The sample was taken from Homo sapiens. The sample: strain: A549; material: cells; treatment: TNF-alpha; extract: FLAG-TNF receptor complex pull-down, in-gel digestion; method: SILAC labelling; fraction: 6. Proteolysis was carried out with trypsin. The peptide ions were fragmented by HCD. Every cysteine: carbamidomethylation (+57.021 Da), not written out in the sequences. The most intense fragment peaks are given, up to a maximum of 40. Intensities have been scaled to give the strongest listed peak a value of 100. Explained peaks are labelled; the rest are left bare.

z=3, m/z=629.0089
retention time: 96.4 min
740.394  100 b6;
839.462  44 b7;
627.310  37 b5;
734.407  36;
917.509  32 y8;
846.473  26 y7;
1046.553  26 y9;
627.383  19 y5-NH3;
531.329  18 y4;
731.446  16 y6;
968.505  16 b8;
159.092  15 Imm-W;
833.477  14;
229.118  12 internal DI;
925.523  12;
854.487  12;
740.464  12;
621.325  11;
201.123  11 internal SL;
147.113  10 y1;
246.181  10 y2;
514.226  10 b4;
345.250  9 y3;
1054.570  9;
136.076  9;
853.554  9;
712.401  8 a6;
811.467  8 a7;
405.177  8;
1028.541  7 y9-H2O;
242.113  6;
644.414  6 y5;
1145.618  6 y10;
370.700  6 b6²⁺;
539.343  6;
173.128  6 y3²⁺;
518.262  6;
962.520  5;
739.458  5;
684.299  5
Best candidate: [Acetyl]-AERDILVEADSLWVVK, confident
Modifications: acetylation on the N-terminus
Calculated mass: 1883.9993 Da
Precursor error: +3.0 ppm
Share of listed intensity explained: 73%
Protein: Serine/threonine-protein kinase 38 (STK38, Q15208)
Position in protein: 136-151
Residues the ladder does not order: A1-D4